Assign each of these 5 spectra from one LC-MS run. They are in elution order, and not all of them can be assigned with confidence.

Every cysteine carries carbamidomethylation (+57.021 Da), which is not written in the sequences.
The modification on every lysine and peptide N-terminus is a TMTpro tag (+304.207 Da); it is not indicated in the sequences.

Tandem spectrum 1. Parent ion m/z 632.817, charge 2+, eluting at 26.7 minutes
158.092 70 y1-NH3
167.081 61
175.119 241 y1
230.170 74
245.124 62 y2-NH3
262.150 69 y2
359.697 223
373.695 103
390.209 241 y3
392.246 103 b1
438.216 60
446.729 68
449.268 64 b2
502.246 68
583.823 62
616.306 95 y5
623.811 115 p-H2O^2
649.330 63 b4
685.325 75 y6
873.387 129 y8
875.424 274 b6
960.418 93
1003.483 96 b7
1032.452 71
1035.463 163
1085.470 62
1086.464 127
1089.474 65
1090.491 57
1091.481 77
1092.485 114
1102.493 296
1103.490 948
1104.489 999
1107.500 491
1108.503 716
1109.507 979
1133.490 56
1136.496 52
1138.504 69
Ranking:
1) SGMS[-18.0106]PEQSR, 90%
Mods: dehydration on S4; Species: Homo sapiens; Observed mass: 1263.619 Da

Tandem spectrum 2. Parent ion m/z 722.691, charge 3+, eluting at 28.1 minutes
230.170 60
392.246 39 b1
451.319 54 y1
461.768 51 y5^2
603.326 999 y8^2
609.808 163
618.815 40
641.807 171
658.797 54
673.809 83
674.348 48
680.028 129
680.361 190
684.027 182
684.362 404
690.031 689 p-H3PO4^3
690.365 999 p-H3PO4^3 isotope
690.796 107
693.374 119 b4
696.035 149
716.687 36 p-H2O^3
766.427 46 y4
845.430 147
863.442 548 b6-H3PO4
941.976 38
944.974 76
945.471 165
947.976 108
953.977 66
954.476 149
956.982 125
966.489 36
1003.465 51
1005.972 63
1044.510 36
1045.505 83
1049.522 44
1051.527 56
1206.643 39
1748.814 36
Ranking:
1) SATEST[+79.9663]PGERGEEK, 60%
2) SATES[+79.9663]TPGERGEEK, 20%
Species: Homo sapiens; Observed mass: 2165.051 Da

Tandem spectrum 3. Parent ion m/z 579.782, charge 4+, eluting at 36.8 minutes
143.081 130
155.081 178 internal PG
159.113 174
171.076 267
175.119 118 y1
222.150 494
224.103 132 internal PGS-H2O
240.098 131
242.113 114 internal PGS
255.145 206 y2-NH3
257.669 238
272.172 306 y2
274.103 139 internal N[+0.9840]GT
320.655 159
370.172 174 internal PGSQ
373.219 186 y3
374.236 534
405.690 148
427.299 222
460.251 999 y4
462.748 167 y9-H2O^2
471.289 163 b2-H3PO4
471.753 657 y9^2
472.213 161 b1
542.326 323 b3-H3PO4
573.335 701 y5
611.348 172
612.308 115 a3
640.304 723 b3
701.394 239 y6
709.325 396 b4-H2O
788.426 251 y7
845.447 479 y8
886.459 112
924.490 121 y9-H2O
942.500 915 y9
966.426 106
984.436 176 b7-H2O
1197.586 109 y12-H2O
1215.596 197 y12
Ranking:
1) S[+79.9663]PASTSSVN[+0.9840]GTPGSQLSTPR, 90%
Mods: phosphorylation on S1 and deamidation on N9; Species: Homo sapiens; Observed mass: 2315.099 Da

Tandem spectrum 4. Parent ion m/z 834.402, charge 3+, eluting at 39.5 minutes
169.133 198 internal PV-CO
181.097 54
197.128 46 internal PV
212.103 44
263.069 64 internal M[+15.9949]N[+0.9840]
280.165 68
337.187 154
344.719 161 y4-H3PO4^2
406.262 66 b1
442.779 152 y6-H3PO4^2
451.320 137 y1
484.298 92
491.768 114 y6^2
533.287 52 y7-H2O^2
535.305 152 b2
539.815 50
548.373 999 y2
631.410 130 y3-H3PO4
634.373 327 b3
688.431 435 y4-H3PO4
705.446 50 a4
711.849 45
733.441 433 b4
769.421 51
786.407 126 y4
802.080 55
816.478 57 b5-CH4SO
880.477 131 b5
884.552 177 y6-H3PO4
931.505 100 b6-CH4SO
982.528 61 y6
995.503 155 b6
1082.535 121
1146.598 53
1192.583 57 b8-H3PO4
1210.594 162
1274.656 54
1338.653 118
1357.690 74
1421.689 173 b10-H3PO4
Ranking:
1) TEVVM[+15.9949]N[+0.9840]S[+79.9663]QQTPVGT[+79.9663]PK, 90%
Mods: oxidation on M5, deamidation on N6, phosphorylation on S7 and phosphorylation on T14; Species: Homo sapiens; Observed mass: 2500.184 Da

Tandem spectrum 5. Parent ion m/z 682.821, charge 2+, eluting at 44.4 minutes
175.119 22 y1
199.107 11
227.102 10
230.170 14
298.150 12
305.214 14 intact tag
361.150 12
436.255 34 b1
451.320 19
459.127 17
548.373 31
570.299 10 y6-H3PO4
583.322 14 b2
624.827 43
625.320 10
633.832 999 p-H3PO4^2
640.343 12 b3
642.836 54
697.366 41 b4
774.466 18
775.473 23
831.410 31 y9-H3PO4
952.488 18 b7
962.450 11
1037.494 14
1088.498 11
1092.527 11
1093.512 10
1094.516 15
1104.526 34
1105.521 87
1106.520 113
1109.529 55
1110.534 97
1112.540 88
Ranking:
1) MFGGPGTAS[+79.9663]R, 80%
Observed mass: 1363.627 Da

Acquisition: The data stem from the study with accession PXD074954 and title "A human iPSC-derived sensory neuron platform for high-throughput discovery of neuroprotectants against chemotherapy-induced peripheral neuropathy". The sample comes from Homo sapiens. Conditions of this sample: run type: fraction series; extract: Fe-NTA phosphopeptide enrichment; fraction: 19. Digestion enzyme: trypsin. MS instrument: Orbitrap Ascend | fragmentation: HCD.